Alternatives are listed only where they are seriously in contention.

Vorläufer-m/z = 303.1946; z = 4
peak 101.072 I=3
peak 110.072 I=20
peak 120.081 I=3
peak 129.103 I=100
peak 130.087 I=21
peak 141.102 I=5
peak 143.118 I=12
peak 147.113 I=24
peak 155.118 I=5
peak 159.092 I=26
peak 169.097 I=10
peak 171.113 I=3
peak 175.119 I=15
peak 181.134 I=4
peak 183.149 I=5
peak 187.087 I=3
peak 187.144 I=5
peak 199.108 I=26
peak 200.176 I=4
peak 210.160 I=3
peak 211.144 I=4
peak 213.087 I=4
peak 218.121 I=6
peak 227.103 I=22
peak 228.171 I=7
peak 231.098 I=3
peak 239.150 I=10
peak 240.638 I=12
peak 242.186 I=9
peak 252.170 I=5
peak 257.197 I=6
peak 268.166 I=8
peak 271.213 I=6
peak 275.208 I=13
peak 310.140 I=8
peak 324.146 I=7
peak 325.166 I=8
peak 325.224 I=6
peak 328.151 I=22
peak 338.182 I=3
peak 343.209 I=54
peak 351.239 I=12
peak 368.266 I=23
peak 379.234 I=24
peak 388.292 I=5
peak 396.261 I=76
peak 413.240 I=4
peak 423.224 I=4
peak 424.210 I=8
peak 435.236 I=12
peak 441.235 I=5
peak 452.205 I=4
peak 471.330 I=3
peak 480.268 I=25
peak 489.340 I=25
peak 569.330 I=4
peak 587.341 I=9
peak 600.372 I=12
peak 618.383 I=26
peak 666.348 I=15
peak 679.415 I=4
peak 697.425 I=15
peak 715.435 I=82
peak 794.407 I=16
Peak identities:
  129.10 y1-H2O
  715.44 y6
  396.26 b4
  618.38 y5
  489.34 y4
  147.11 y1
  379.23 b4-NH3
  368.27 a4
  328.15 int. PET
  130.09 y1-NH3
  697.43 y6-H2O
  275.21 y2
  600.37 y5-H2O
  239.15 y6^3
  268.17 int. VPA
  310.14 int. PET-H2O
  228.17 b2
  325.22 b3
  257.20 y2-H2O
  441.24 int. PETL
  388.29 y3
  200.18 a2
  569.33 int. PETLK
  211.14 b2-NH3
  210.16 b2-H2O
  471.33 y4-H2O
Candidates:
1) KVPAVPETLKK (confidence 0.99)
Mods: none | Cleavages seen: 9 of 10 | Neutral mass: 1208.749 Da | Order taken from the database: K1-V2

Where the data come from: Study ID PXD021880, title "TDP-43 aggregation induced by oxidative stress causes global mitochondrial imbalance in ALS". This sample is of Mus musculus origin. Digestion was done with trypsin. Acquisition was done on Q Exactive HF. The software merged each recognised isotope cluster into one peak at charge 1.